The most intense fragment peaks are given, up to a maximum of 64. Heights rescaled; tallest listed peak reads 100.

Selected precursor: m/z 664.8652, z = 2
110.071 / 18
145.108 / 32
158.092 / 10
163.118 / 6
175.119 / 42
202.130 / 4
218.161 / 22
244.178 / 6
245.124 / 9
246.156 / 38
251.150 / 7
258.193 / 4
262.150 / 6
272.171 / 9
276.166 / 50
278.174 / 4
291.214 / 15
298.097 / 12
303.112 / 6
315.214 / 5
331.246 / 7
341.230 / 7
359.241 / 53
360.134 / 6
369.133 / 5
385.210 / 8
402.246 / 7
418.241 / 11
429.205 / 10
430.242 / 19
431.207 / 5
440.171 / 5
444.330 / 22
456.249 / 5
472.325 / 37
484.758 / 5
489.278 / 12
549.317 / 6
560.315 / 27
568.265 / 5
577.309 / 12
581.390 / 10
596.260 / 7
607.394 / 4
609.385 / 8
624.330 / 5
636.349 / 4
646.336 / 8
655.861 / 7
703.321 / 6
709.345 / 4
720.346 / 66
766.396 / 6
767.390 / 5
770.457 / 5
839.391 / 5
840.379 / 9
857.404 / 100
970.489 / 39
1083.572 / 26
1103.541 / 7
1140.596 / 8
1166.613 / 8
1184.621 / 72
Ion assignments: {"175.119": "y1", "262.150": "y2", "418.241": "y4", "489.278": "y5", "560.315": "y6", "720.346": "y7", "857.404": "y8", "429.205": "y8²⁺", "970.489": "y9", "1083.572": "y10", "246.156": "b1", "359.241": "b2", "472.325": "b3", "609.385": "b4", "385.210": "b5²⁺", "456.249": "b7²⁺", "484.758": "b8²⁺", "158.092": "y1-NH3", "245.124": "y2-NH3", "703.321": "y7-NH3", "839.391": "y8-H2O", "840.379": "y8-NH3", "341.230": "b2-H2O", "218.161": "a1", "331.246": "a2", "444.330": "a3", "581.390": "a4", "655.861": "prec-H2O²⁺", "251.150": "internal LH", "298.097": "internal HC(cam)", "303.112": "internal C(cam)AA", "360.134": "internal C(cam)AAG", "369.133": "internal HC(cam)A", "440.171": "internal HC(cam)AA", "110.071": "imm. H", "145.108": "intact tag"}
Possible identities:
* (itraq4)-TLLHC(cam)AAGVSR, 99%
Mods: an iTRAQ 4-plex tag on the N-terminus and carbamidomethylation on C5; Error: +0.5 ppm; Order taken from the database: none

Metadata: The sample was prepared from Mus musculus. Recorded for this sample: material: sperm; itraq mix: Cmtm4 knockout and wild type. Proteins were cut into peptides with trypsin. MS instrument: Q Exactive.